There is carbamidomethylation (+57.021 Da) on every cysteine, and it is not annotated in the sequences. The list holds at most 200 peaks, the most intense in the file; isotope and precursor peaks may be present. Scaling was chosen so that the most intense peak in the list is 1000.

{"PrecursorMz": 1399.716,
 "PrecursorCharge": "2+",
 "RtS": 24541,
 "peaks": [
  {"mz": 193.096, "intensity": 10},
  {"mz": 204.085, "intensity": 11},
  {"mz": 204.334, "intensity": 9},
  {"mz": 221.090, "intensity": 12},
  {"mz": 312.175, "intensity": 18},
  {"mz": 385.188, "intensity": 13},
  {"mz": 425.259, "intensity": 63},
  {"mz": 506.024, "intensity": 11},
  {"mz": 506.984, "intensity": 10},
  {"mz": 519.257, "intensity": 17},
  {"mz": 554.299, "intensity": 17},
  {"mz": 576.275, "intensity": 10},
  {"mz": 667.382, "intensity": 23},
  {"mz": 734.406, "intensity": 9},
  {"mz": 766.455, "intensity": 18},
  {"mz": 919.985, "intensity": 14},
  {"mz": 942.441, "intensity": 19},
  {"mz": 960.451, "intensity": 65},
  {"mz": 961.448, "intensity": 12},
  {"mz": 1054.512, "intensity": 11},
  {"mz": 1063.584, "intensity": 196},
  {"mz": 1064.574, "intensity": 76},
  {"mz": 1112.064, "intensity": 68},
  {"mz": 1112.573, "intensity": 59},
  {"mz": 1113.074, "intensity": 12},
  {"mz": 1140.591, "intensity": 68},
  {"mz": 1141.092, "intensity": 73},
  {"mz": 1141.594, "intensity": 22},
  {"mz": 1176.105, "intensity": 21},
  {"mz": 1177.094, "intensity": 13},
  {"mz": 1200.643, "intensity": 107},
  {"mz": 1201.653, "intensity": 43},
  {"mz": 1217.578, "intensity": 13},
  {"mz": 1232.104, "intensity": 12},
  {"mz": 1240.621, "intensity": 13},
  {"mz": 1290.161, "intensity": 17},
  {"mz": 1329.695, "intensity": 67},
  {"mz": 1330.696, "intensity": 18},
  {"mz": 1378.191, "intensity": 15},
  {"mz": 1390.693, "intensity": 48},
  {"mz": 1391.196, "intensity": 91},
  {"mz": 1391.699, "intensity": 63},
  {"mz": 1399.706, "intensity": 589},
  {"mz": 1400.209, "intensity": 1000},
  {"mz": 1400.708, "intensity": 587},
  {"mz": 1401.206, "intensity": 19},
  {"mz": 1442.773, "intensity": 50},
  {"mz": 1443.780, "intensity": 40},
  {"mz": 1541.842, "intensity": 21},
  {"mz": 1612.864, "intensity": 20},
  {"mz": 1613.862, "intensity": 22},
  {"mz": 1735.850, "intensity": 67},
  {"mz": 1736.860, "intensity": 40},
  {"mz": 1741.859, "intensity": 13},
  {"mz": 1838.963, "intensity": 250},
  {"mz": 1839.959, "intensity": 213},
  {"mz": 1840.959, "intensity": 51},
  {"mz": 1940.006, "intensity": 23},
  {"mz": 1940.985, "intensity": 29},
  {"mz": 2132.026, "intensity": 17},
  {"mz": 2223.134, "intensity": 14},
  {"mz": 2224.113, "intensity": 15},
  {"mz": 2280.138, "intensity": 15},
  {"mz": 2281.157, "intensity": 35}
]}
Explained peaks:
312.18: y2
425.26: y3
554.30: y4
667.38: y5
766.46: y6
1063.58: y9
1200.64: y10
1329.70: y11
1442.77: y12
1541.84: y13
1612.86: y14
1838.96: y16
919.99: y16++
1940.01: y17
2223.13: y19
1112.06: y19++
2280.14: y20
1140.59: y20++
1176.11: y21++
221.09: b2
519.26: b5
576.28: b6
960.45: b9
1735.85: b16
2132.03: b20
942.44: b9-H2O
193.10: a2
1390.69: parent-H2O++
1391.20: parent-NH3++
1399.71: parent++
961.45: b9 M+1
1112.57: y19++ M+1
1113.07: y19++ M+2
1141.09: y20++ M+1
1141.59: y20++ M+2
1201.65: y10 M+1
1330.70: y11 M+1
1391.70: parent-NH3++ M+1
1400.21: parent++ M+1
1400.71: parent++ M+2
1401.21: parent++ M+3
1443.78: y12 M+1
1613.86: y14 M+1
1736.86: b16 M+1
1839.96: y16 M+1
1840.96: y16 M+2
2281.16: y20 M+1
Best candidate: GYVQAGPWTPEAVIEHPEAVLELHR (almost certain)
Chemical formula: C128H192N34O37; Explained intensity: 94%; Backbone bonds with an ion: 17 of 24; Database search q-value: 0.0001; Protein match: Hcy-binding domain-containing protein (TRIADDRAFT_63717, B3RR63); Position in protein: 28-52

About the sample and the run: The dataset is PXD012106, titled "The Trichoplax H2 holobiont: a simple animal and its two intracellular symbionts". Organism of origin: Trichoplax sp. H2. Sample conditions: material: whole animals. Digestion enzyme: trypsin. The peptide ions were fragmented by HCD; the mass spectrometer was Q Exactive.